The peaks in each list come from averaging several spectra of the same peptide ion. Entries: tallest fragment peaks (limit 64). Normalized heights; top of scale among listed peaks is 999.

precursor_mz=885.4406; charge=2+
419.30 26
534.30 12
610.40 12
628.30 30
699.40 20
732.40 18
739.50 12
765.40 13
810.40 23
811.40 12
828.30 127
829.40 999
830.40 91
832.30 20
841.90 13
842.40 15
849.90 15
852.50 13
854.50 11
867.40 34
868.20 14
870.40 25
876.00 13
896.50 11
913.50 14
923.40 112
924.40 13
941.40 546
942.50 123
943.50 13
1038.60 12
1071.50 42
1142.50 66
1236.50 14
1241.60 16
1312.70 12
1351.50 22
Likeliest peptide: AASDIAVAELPPTDPM(+15.99)R
Match confidence: very high, 99%
Formula: C75H124N20O27S; Monoisotopic mass: 1768.8666 Da; Stretches of unproven order: A1-V7, P11-D14, P15-R17
Peak annotations:
m/z 419.30: y(3)
m/z 628.30: b(7)
m/z 699.40: b(8)
m/z 810.40: b(9)-H2O
m/z 828.30: b(9)
m/z 829.40: y(7)
m/z 830.40: y(7) isotope
m/z 923.40: b(10)-H2O
m/z 941.40: b(10)
m/z 1071.50: y(9)
m/z 1142.50: y(10)
m/z 1351.50: b(14)

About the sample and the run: The sample material stems from Schizosaccharomyces pombe. MS2 fragmentation method: CID. Fragment m/z values are accurate only to about 0.5.